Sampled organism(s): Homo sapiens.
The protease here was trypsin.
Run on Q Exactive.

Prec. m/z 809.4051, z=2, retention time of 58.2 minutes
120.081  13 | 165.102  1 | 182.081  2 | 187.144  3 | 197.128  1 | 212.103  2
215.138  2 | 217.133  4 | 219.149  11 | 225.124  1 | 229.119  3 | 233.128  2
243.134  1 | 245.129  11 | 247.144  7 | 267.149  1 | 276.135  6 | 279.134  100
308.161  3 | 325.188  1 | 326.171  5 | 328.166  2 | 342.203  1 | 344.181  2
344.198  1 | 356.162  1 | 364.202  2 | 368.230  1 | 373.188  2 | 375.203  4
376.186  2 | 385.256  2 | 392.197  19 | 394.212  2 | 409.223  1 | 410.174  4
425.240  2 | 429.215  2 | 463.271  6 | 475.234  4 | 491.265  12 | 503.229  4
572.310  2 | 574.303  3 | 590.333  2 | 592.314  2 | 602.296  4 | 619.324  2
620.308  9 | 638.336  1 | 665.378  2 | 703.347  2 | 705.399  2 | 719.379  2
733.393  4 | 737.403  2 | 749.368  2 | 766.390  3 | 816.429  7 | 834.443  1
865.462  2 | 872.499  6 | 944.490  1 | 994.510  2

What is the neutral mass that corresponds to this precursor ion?
The neutral mass is 1616.796 Da, from (m/z − 1.00728) × 2.

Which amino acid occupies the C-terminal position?
Tyrosine, i.e. Y.

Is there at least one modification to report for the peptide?
No modifications to list.

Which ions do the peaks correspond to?
182.081 y1
279.134 y2
410.174 y3
247.144 b2
375.203 b3
619.324 b5
766.390 b6
865.462 b7
994.510 b8
602.296 b5-NH3
749.368 b6-NH3
219.149 a2
187.144 int. LT-CO
197.128 int. LT-H2O
215.138 int. LT
217.133 int. PF-CO
225.124 int. EL-H2O
229.119 int. VE
243.134 int. EL
245.129 int. PF
276.135 int. FQ
326.171 int. ELT-H2O
342.203 int. VEL
344.181 int. ELT
373.188 int. FQP
376.186 int. FVE
392.197 int. PFF
394.212 int. FFV
491.265 int. PFFV
620.308 int. PFFVE
733.393 int. PFFVEL
120.081 imm. F

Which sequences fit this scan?
VFQPFFVELTMPY (high)

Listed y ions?
y1, y2 and y3.

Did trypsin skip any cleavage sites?
It has none.

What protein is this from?
Alpha-2-macroglobulin (A2M, Q7SIH1, Bos taurus), residues 790 to 802.